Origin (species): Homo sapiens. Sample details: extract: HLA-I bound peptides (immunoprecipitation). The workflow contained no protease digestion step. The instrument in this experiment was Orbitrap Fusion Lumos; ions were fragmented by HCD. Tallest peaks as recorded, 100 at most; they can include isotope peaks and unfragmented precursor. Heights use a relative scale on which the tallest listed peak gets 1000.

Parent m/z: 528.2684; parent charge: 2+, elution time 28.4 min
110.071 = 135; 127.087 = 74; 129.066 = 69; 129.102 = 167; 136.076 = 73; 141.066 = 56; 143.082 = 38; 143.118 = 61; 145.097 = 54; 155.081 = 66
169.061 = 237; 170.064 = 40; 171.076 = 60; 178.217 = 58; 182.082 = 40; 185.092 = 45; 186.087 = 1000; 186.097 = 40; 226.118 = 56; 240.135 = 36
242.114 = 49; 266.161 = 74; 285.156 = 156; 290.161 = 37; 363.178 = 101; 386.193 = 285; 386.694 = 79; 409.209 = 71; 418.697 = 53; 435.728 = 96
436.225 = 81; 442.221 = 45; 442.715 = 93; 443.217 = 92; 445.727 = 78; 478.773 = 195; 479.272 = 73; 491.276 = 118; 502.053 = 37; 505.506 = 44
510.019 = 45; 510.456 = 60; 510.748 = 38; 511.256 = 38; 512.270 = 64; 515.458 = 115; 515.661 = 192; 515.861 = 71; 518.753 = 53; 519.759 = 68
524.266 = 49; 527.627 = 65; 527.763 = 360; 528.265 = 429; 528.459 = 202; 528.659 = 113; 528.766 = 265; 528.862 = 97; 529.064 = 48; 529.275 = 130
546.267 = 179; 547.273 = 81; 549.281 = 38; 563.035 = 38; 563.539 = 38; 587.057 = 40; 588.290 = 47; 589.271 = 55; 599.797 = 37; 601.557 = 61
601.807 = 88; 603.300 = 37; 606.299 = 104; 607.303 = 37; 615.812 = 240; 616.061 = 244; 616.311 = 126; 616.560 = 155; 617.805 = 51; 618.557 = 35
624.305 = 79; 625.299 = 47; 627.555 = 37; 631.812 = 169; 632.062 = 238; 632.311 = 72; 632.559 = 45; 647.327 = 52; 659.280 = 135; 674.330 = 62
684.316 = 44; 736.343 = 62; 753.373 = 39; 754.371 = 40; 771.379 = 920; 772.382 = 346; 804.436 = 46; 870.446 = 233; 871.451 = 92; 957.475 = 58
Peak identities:
b2+: 186.087
y6+: 771.379
p++: 528.265
y6+ 13C: 772.382
y6++: 386.193
p++ 13C: 528.766
b2-NH3+: 169.061
y7+: 870.446
y4+: 546.267
b3+: 285.156
imm. H: 110.071
internal PQHK: 491.276
internal PQHKD: 606.299
internal PQH: 363.178
y7++: 435.728
y7+ 13C: 871.451
y4+ 13C: 547.273
y7++ 13C: 436.225
y6++ 13C: 386.694
b8++: 445.727
internal HK: 266.161
y3+: 409.209
p-NH3++: 519.759
y5+: 674.330
internal PQ: 226.118
b6+: 647.327
b2-NH3+ 13C: 170.064
y6-H2O+: 753.373
internal PQHKD 13C: 607.303
Proposed peptide: GQVPQHKDF [99%]
Mods: none | Monoisotopic mass: 1054.5196 Da | Matched intensity: 49% | Taxon: Homo sapiens | Precursor neutral mass: 1054.522 Da